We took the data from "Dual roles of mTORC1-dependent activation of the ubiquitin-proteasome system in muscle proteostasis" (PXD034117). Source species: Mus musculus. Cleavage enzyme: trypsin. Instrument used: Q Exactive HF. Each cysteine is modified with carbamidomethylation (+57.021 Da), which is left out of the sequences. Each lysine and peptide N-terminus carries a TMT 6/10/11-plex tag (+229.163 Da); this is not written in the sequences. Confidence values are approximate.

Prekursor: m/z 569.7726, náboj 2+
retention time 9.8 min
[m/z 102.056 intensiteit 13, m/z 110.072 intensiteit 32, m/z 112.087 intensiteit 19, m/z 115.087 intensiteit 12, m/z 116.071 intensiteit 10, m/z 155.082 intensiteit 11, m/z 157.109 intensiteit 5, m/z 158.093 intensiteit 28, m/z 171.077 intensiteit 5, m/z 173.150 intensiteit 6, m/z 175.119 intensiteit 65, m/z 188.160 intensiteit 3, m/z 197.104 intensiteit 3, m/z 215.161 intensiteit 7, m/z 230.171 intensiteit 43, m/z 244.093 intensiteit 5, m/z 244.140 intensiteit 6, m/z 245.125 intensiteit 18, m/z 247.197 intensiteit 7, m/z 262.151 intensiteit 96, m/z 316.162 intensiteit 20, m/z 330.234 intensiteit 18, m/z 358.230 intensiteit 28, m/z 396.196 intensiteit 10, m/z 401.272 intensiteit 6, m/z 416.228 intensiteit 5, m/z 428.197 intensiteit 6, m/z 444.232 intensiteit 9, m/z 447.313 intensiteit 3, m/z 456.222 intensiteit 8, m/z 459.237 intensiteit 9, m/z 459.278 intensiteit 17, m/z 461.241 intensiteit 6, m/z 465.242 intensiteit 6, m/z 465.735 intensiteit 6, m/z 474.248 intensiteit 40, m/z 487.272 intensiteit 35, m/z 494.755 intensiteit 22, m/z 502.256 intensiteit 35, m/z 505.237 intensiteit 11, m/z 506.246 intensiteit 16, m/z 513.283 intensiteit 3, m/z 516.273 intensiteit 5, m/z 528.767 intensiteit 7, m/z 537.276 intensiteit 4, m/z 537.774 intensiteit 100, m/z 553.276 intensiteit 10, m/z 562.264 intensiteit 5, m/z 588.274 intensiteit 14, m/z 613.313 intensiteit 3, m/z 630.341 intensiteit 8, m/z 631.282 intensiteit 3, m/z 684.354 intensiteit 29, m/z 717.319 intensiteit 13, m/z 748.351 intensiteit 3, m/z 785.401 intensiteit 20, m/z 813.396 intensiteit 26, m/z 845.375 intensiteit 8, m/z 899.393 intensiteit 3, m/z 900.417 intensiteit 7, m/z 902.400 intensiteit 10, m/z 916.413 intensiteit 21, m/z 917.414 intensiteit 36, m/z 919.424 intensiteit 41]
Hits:
1. QEM[+15.9949]NESR: 99%
Mods: oxidation on M3; Chemical formula: C41[13C]4H76N13[15N]O18S; Calculated mass: 1137.5287 Da; Matched intensity: 54%; Bonds covered: 6 of 6; Organism: Mus musculus; Order not fixed by the main ion series: none
Fragment assignments: 102.06 imm. E, 112.09 imm. R-NH3, 157.11 y1-H2O, 158.09 y1-NH3, 175.12 y1, 230.17 tag ion, 244.14 y2-H2O, 245.13 y2-NH3, 262.15 y2, 330.23 a1, 358.23 b1, 459.28 a2, 487.27 b2, 505.24 y4, 537.77 prec-CH4SO^2+, 588.27 y5-CH4SO, 684.35 b4-CH4SO, 717.32 y6-CH4SO, 748.35 b4, 813.40 b5-CH4SO